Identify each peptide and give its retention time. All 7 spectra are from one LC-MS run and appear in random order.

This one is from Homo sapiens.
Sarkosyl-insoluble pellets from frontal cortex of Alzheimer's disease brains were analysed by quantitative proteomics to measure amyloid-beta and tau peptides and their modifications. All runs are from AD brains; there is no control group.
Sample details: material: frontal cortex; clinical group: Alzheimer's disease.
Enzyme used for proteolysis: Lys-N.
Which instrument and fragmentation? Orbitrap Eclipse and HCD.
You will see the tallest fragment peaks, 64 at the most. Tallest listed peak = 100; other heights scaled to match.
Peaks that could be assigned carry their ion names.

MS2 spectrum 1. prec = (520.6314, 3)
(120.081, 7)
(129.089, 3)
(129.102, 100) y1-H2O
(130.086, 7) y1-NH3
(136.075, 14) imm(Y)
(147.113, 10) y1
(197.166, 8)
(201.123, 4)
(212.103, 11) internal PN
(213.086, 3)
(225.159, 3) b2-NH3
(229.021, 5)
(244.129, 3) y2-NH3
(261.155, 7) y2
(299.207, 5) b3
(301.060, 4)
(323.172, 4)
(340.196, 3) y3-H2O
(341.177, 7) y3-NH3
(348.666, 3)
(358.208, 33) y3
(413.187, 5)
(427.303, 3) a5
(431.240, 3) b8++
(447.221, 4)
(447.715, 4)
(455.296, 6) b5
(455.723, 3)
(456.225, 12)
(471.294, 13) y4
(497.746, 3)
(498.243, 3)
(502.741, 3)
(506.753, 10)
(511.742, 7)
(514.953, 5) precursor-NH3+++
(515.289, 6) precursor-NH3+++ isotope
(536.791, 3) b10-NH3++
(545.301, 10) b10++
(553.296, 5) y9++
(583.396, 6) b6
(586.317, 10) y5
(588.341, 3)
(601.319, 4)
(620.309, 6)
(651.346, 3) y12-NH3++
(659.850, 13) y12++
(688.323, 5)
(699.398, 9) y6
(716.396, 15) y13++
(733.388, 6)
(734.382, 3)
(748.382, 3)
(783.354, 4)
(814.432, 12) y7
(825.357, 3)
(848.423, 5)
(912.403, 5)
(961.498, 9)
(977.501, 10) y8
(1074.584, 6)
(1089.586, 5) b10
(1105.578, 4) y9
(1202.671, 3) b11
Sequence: KLGGVKYDIDLPNK (very high, 99%)
Recorded at 49.4 min

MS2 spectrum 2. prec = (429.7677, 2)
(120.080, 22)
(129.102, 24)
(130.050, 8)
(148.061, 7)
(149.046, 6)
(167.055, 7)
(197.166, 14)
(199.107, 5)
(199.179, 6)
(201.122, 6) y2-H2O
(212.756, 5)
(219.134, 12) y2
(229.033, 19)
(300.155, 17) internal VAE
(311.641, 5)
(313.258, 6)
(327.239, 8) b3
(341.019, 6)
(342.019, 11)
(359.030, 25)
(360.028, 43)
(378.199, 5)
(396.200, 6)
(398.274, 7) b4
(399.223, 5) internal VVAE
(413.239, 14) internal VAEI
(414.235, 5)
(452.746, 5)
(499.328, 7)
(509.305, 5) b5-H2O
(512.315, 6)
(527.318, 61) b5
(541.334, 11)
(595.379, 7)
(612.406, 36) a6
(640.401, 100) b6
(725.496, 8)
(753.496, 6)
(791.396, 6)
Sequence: KVVAEILS (very high, 99%)
Recorded at 48.7 min

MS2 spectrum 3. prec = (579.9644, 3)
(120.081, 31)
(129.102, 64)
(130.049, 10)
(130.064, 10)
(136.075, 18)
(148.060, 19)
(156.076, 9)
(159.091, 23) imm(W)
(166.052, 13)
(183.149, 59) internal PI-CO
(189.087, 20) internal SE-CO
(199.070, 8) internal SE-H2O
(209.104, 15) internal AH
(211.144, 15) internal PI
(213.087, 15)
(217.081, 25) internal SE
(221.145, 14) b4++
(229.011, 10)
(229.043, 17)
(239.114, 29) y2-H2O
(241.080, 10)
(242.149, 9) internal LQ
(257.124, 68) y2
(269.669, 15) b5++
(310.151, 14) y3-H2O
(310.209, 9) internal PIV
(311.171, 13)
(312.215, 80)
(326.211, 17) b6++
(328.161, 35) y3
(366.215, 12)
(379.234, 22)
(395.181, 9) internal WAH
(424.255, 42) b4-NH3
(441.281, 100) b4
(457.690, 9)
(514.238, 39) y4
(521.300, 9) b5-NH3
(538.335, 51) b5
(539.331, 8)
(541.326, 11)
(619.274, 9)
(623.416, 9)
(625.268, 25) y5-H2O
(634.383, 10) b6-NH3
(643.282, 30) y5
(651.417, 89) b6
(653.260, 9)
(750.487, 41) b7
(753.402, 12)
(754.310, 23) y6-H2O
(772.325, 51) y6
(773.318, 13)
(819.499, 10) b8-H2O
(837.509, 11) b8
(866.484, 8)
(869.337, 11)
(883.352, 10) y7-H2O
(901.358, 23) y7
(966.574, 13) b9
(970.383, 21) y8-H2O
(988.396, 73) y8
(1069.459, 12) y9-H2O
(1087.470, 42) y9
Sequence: KALQPIVSEEEWAHT (very high, 99%)
Recorded at 62.1 min

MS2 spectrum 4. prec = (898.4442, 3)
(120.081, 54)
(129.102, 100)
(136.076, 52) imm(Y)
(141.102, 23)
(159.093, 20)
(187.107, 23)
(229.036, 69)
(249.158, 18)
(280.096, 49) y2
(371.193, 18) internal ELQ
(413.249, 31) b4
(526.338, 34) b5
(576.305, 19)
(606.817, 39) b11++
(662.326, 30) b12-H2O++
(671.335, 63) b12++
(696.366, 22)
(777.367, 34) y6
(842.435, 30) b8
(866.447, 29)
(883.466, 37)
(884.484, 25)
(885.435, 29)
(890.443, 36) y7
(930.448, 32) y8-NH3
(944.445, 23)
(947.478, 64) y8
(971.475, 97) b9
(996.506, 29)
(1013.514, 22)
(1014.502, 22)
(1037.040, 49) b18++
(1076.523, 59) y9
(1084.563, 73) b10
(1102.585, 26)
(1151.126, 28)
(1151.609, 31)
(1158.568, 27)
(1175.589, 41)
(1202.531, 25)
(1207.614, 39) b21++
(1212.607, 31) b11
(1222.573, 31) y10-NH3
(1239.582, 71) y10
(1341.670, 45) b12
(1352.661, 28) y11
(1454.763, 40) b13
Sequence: KGQVLNSDELQELYEGLRLNNM(ox)N (very high, 99%)
Recorded at 94.6 min

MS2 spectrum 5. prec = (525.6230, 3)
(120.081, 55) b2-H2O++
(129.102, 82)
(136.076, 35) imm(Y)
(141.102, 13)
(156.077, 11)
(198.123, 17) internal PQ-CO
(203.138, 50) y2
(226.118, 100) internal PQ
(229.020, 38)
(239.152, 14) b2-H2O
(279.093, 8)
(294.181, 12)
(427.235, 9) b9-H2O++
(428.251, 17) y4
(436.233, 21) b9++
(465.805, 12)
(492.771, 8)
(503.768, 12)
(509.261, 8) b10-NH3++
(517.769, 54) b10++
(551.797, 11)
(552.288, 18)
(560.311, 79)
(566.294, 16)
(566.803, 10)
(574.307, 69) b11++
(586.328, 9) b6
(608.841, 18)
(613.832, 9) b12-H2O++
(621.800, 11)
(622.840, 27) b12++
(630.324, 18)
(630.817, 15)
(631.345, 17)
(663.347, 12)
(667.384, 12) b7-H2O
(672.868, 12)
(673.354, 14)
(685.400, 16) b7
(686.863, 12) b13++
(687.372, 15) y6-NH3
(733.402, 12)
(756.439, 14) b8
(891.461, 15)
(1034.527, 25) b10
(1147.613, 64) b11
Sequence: KQSGGKVADYIPQLA (very high, 99%)
Recorded at 60.8 min

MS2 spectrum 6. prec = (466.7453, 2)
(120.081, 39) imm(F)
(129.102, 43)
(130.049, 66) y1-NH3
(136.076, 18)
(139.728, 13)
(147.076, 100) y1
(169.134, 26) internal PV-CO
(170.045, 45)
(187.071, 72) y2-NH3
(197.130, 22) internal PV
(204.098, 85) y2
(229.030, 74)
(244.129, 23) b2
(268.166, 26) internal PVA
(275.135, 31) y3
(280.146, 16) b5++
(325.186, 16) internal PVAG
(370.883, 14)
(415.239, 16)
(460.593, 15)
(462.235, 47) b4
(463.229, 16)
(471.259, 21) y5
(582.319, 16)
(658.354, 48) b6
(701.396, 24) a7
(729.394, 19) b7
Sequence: KDAFPVAGQ (very high, 99%)
Recorded at 40.2 min

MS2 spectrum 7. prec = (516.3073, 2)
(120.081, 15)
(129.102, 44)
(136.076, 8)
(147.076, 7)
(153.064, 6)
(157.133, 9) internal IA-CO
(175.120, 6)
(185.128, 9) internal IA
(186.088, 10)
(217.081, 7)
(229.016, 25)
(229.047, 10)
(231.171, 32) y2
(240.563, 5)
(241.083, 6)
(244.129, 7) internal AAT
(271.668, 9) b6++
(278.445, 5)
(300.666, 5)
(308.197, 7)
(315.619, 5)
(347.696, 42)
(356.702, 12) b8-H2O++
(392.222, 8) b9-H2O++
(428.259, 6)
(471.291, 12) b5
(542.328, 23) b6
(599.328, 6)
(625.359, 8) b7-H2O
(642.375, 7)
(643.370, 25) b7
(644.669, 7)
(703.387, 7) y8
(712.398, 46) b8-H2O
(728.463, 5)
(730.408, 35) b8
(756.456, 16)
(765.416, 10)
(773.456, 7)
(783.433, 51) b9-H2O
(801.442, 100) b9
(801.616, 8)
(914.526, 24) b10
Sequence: KSIAAATSALV (very high, 99%)
Recorded at 53.3 min